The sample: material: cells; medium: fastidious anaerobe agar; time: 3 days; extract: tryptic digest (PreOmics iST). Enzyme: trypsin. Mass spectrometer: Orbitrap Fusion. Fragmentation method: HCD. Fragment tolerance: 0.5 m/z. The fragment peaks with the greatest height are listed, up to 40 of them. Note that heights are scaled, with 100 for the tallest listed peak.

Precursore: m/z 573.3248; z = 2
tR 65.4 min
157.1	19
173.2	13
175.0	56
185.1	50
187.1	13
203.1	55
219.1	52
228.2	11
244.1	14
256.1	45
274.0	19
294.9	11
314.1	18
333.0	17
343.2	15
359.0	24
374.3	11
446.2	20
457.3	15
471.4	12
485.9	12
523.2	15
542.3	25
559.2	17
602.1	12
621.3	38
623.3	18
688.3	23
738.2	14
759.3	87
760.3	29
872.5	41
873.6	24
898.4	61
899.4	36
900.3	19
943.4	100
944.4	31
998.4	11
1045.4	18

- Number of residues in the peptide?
  Its length is 11 residues.

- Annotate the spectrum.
  333.0 is y3 +GEK; 446.2 is y4 +I; 559.2 is y5 +I; 688.3 is y6 +E; 759.3 is y7 +A; 872.5 is y8 +I; 943.4 is y9 +A; 523.2 is y10^2+ +T; 203.1 is b2 +TT; 274.0 is b3 +A; 542.3 is y5-NH3; 185.1 is b2-H2O; 256.1 is b3-H2O; 175.0 is a2; 760.3 is y7 isotope; 873.6 is y8 isotope; 944.4 is y9 isotope

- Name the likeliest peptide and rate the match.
  TTAIAEIIGEK
Reliability: 99%

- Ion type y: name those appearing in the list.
  y3, y4, y5, y6, y7, y8, y9 and y10.

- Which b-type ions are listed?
  b2 and b3.

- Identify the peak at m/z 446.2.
  That's y4 at m/z 446.2, in other words the last 4 residues (IGEK), charge 1+.

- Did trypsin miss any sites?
  No site was missed.